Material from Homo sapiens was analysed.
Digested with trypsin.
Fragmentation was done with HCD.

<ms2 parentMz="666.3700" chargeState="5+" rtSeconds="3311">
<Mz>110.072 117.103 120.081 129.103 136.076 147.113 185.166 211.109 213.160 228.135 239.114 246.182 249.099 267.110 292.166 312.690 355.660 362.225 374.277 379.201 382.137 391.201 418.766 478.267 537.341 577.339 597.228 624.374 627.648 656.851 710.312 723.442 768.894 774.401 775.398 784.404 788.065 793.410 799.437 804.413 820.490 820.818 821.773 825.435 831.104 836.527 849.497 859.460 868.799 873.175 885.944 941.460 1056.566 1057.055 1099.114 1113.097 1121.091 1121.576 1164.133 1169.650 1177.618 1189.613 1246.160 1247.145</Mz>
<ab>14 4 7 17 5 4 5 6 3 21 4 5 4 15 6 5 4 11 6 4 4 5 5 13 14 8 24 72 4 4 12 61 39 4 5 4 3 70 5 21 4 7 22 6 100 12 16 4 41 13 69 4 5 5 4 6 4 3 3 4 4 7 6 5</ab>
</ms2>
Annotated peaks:
- y1 +K, 147.113
- y2 +V, 246.182
- y3 +K, 374.277
- y4 +Y, 537.341
- y5 +S, 624.374
- y5++, 312.690
- y6 +V, 723.442
- y6++, 362.225
- y7 +I, 836.527
- y7++, 418.766
- y22+++, 820.490
- y23+++ +S, 849.497
- y24+++ +A, 873.175
- b2 +HE, 267.110
- b3 +D, 382.137
- b5 +TN, 597.228
- b6 +L, 710.312
- b6++, 355.660
- b21+++, 774.401
- b22++ +G, 1189.613
- b22+++, 793.410
- b23++ +I, 1246.160
- b23+++, 831.104
- b24+++ +I, 868.799
- y1-H2O, 129.103
- b2-H2O, 249.099
- a2, 239.114
- int IV-CO, 185.166
- int IV, 213.160
- int NL, 228.135
- int YK, 292.166
- int SYK, 379.201
- int VSYK, 478.267
- Imm-H, 110.072
- Imm-Y, 136.076
- y22+++ isotope, 820.818
Rank 1: HEDTNLASSTLLREGANREILGIIVSYKVK isolated at M+1 [0.90]
Modifications: none
Chemical formula: C145H244N42O47
Source protein: Beta-arrestin-1 (ARRB1, P49407)
Protein positions: 295-324
Protein's organism: Homo sapiens